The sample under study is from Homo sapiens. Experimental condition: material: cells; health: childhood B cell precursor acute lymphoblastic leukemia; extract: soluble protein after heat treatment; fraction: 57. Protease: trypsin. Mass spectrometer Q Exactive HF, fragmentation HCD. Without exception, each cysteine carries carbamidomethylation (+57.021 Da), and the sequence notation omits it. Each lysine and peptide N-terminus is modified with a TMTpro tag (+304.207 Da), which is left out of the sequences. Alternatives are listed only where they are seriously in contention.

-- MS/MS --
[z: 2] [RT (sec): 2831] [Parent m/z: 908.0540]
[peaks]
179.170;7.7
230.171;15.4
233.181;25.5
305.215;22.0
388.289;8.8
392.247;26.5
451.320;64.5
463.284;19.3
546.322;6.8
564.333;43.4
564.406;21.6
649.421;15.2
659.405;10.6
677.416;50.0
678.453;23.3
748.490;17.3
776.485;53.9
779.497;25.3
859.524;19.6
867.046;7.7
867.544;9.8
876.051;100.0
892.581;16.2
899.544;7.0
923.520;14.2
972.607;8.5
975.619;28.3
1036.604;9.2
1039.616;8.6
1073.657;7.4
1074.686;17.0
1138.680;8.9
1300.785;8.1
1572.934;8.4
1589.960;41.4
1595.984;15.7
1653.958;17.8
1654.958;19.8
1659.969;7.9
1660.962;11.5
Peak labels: {"451.320": "y1 +K", "564.406": "y2 +L", "678.453": "y3 +N", "779.497": "y4 +T", "892.581": "y5 +L", "1039.616": "y6 +M[+15.9949]", "1138.680": "y7 +V", "392.247": "b1 +S", "463.284": "b2 +A", "564.333": "b3 +T", "677.416": "b4 +I", "776.485": "b5 +V", "923.520": "b6 +M[+15.9949]", "1036.604": "b7 +L", "975.619": "y6-64", "1074.686": "y7-64", "546.322": "b3-18", "659.405": "b4-18", "859.524": "b6-64", "972.607": "b7-64", "1073.657": "b8-64", "1300.785": "b10-64", "649.421": "a4", "748.490": "a5", "876.051": "prec-64(2+)", "899.544": "prec-17(2+)", "305.215": "whole tag"}
Candidate: SATIVM[+15.9949]LTNLK - almost certain
Precursor error: +5.6 ppm; Protein match: Receptor-type tyrosine-protein phosphatase epsilon (PTPRE, P23469)